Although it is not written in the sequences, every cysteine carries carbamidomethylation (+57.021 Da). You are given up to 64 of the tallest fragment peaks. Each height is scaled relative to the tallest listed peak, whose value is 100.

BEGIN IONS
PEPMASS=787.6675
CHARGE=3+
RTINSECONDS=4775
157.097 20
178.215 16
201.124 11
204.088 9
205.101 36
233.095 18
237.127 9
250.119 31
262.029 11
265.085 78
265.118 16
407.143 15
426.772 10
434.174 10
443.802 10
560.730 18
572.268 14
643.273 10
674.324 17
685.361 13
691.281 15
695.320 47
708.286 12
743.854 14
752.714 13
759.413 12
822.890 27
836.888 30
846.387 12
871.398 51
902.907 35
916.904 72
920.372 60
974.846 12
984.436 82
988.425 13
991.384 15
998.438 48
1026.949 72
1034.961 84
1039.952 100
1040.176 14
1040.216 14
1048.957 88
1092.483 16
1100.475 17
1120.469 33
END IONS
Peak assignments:
1039.95	b16-H2O++
1048.96	b16++
265.09	y2
916.90	b14++
920.37	b7
998.44	b15++
695.32	b11++
205.10	internal TM-CO
250.12	a2
836.89	b13++
560.73	b9++
233.10	internal TM
265.12	internal YT
743.85	b12++
708.29	b5
Candidate sequences:
  NYCRNPDAEIRPWCYTMD (0.99)
Observed mass: 2359.981 Da; Cleavage: one end was not made by the enzyme; Order taken from the database: N1-N5, P6-D7, A8-E9, I10-R11, M17-D18

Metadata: The biological material was derived from Macaca mulatta. The sample: material: depleted plasma; health: cortical injury of primary motor cortex; time: 14 days after injury (before second infusion). Digest: trypsin. Acquired on Orbitrap Fusion Lumos with HCD.